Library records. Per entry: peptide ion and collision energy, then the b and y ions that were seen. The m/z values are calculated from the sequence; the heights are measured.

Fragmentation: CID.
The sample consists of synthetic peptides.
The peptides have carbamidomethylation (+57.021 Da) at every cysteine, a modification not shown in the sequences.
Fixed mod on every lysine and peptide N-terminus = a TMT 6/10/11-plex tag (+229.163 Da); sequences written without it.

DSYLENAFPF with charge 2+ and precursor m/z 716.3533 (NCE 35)
263.139	400	y2+
410.207	50	y3+
595.292	30	b3+
837.419	30	b5+
1022.499	140	b7+
1169.568	999	b8+

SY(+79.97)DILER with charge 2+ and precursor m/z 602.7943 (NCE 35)
175.119	80	y1+
304.162	150	y2+
317.202	20	b1+
417.246	130	y3+
530.330	959	y4+
560.232	20	b2+
645.357	20	y5+
675.259	999	b3+
788.343	340	b4+
888.386	20	y6+
901.427	420	b5+
1030.470	440	b6+

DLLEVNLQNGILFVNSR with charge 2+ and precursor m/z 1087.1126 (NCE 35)
345.197	280	b1+
376.194	60	y3+
458.281	380	b2+
475.262	100	y4+
571.365	460	b3+
622.331	220	y5+
700.408	999	b4+
735.415	300	y6+
799.476	529	b5+
801.934	60	y14++
848.499	60	y7+
905.520	559	y8+
913.519	519	b6+
915.018	180	y16++
1019.563	310	y9+
1026.603	340	b7+
1147.622	350	y10+
1154.662	300	b8+
1260.706	330	y11+
1268.705	150	b9+
1325.726	150	b10+
1374.749	939	y12+
1438.810	250	b11+
1473.817	549	y13+
1551.894	180	b12+
1602.860	370	y14+
1698.963	120	b13+
1715.944	180	y15+
1798.031	70	b14+
1829.028	150	y16+
1912.074	20	b15+
1999.106	40	b16+

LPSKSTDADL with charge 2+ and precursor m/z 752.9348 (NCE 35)
343.254	210	b1+
486.318	20	b5++
489.769	10	y7++
527.339	10	b3+
536.842	30	b6++
581.811	60	y9++
594.355	999	b7++
629.874	120	b8++
687.387	809	b9++
978.531	10	y7+
1065.562	10	y8+
1162.615	420	y9+

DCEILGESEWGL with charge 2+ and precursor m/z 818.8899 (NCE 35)
345.197	240	b1+
375.203	210	y3+
504.245	60	y4+
505.228	30	b2+
591.277	350	y5+
634.270	50	b3+
720.320	80	y6+
747.354	350	b4+
777.341	330	y7+
860.439	579	b5+
890.425	270	y8+
917.460	60	b6+
1003.509	30	y9+
1046.503	999	b7+
1133.535	120	b8+
1262.577	699	b9+
1292.583	30	y11+

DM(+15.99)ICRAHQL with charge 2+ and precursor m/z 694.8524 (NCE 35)
260.160	40	y2+
345.197	370	b1+
397.219	50	y3+
461.228	30	b5++
468.257	70	y4+
492.233	50	b2+
496.746	20	b6++
522.758	30	y8++
565.276	410	b7++
605.317	100	b3+
624.358	70	y5+
629.305	999	b8++
765.347	30	b4+
784.388	100	y6+
897.472	80	y7+
921.448	60	b5+
992.485	70	b6+
1044.508	250	y8+
1129.544	80	b7+

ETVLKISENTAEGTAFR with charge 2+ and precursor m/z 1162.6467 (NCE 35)
359.213	95	b1+
460.260	143	b2+
551.294	619	y5+
559.329	285	b3+
672.413	190	b4+
680.336	95	y6+
736.940	48	b9++
751.373	190	y7+
787.464	95	b10++
822.982	571	b11++
826.944	190	y13++
852.421	190	y8+
883.486	143	y14++
887.504	476	b12++
916.014	48	b13++
933.020	143	y15++
966.464	619	y9+
983.544	856	y16++
1002.057	333	b15++
1029.671	904	b5+
1095.506	523	y10+
1142.755	523	b6+
1182.539	999	y11+
1229.787	190	b7+
1295.623	761	y12+
1358.830	476	b8+
1472.872	333	b9+
1573.920	48	b10+
1644.957	238	b11+
1652.880	380	y13+
1765.965	380	y14+
1774.000	904	b12+
1831.021	95	b13+
1865.033	95	y15+
1932.069	48	b14+
1966.081	238	y16+